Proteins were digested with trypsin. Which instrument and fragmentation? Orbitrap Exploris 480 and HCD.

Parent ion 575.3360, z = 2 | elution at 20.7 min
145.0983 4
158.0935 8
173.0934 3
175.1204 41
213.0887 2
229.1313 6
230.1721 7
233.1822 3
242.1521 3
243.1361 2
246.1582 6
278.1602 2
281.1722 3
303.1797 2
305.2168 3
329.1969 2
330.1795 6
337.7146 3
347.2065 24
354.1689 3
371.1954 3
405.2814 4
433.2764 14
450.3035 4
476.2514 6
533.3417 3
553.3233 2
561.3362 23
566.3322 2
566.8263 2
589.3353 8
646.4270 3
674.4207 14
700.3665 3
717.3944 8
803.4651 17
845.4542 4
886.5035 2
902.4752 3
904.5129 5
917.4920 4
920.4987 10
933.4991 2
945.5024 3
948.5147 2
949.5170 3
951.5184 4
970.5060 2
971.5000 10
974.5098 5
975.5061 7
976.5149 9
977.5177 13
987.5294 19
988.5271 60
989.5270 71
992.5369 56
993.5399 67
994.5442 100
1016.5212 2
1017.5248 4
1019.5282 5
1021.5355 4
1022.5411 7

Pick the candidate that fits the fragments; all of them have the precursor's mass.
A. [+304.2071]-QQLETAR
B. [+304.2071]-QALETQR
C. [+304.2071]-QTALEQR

It is A, [+304.2071]-QQLETAR. b and y ions matched to peaks: 11 for A, 4 for B and 4 for C.

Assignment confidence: 99%
Peak assignments:
175.1204 y1
246.1582 y2
347.2065 y3
476.2514 y4
589.3353 y5
717.3944 y6
433.2764 b1
561.3362 b2
674.4207 b3
803.4651 b4
904.5129 b5
158.0935 y1-NH3
229.1313 y2-NH3
329.1969 y3-H2O
330.1795 y3-NH3
700.3665 y6-NH3
886.5035 b5-H2O
405.2814 a1
533.3417 a2
646.4270 a3
566.3322 precursor-H2O++
566.8263 precursor-NH3++
371.1954 internal QLE
305.2168 whole tag